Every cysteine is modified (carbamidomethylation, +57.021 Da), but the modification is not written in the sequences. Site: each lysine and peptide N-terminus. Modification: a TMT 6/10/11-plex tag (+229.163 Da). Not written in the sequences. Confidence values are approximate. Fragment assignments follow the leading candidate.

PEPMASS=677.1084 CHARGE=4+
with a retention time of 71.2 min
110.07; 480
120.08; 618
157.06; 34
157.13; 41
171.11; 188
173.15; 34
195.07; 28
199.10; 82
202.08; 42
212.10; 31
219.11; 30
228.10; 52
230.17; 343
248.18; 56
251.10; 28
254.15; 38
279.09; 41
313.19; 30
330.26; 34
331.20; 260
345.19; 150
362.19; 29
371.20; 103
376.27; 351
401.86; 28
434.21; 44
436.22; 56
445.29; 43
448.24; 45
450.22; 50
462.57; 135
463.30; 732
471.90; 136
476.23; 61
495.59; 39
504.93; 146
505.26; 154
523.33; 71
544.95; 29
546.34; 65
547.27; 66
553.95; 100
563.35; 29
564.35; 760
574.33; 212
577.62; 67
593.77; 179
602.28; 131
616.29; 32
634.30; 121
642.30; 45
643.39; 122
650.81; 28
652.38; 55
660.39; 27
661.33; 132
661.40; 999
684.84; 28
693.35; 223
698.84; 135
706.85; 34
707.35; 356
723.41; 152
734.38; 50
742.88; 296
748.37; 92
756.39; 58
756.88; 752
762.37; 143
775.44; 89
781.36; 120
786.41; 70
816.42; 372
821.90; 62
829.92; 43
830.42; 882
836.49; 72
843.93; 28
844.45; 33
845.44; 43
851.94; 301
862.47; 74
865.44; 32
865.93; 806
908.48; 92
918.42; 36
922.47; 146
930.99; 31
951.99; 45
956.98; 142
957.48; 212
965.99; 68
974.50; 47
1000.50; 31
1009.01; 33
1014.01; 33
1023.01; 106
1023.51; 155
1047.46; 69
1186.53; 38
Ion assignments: 376.27 -> y1 +K | 463.30 -> y2 +S | 564.35 -> y3 +T | 661.40 -> y4 +P | 331.20 -> y4^2 | 775.44 -> y5 +N | 862.47 -> y6 +S | 345.19 -> b1 +D | 476.23 -> b2 +M | 547.27 -> b3 +A | 634.30 -> b4 +S | 781.36 -> b5 +F | 918.42 -> b6 +H | 1047.46 -> b7 +E | 602.28 -> b8^2 +R | 401.86 -> b8^3 | 650.81 -> b9^2 +P | 434.21 -> b9^3 | 707.35 -> b10^2 +I | 471.90 -> b10^3 | 756.88 -> b11^2 +V | 504.93 -> b11^3 | 830.42 -> b12^2 +F | 553.95 -> b12^3 | 865.93 -> b13^2 +A | 577.62 -> b13^3 | 922.47 -> b14^2 +L | 965.99 -> b15^2 +S | 1023.01 -> b16^2 +N | 445.29 -> y2-H2O | 546.34 -> y3-H2O | 643.39 -> y4-H2O | 845.44 -> y6-NH3 | 616.29 -> b4-H2O | 1186.53 -> b8-NH3 | 593.77 -> b8-NH3^2 | 642.30 -> b9-NH3^2 | 698.84 -> b10-NH3^2 | 748.37 -> b11-NH3^2 | 821.90 -> b12-NH3^2 | 956.98 -> b15-H2O^2 | 957.48 -> b15-NH3^2 | 1014.01 -> b16-H2O^2 | 448.24 -> a2 | 171.11 -> internal PT-CO | 199.10 -> internal PT | 202.08 -> internal SN | 212.10 -> internal NP | 219.11 -> internal FA | 110.07 -> immonium H | 120.08 -> immonium F | 230.17 -> cleaved tag | 505.26 -> b11^3 isotope | 1023.51 -> b16^2 isotope
Possible identities:
* DMASFHERPIVFALSNPTSK, 99%
Mods: only the fixed ones
Formula: C116[13C]8H195N29[15N]2O34S
Mass error: -13.6 ppm
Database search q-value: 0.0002
Taxon: Mus musculus

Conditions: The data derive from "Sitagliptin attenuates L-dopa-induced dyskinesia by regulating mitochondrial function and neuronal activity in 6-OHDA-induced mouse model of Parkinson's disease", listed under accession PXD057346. Species: Mus musculus. Experimental condition: run type: fraction series; material: striatum; mixed conditions: vehicle + L-dopa and sitagliptin + L-dopa; fraction: fraction 05. Protease: trypsin. Instrument used: Orbitrap Exploris 240. Fragmentation used: HCD.